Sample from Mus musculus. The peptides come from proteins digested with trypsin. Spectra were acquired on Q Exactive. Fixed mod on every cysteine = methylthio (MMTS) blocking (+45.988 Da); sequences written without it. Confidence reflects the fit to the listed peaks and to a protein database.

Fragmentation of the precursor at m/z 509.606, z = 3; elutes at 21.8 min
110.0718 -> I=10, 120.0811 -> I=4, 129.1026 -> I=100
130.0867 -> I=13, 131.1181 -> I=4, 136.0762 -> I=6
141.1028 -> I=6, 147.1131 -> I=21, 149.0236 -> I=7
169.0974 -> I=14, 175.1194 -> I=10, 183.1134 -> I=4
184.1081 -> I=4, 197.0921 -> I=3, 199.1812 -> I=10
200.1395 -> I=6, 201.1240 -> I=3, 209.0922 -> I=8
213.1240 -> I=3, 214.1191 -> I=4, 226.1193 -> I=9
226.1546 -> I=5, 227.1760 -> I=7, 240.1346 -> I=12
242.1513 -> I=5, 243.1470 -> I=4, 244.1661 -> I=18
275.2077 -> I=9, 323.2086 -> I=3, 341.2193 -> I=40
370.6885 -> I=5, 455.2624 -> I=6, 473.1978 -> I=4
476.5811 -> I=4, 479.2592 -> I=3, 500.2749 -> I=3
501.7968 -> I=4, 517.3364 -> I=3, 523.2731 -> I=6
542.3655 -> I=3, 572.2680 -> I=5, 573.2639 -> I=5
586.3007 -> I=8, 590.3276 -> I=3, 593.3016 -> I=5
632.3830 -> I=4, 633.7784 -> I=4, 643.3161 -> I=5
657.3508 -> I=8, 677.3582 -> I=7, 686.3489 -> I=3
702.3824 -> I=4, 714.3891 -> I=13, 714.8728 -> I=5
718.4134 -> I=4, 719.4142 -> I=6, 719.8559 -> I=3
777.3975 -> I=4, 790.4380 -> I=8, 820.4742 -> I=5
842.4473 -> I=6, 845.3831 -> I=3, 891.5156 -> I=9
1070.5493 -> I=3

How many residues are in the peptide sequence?
Peptide length = 13 residues.

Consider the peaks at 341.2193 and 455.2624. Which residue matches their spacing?
A gap of 114.0431 fits asparagine (N), residue mass 114.0429.

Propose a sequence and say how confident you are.
VNKDDIQKMNPPK, 0.99

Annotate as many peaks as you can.
  129.1026 y1-H2O
  341.2193 y3
  147.1131 y1
  244.1661 y2
  130.0867 y1-NH3
  657.3508 y11 2+
  586.3007 y5
  455.2624 y4
  226.1546 y2-H2O
  593.3016 y10 2+
  572.2680 b5
  473.1978 internal NKDD
  214.1191 b2
  476.5811 y12 3+
  197.0921 b2-NH3
  323.2086 y3-H2O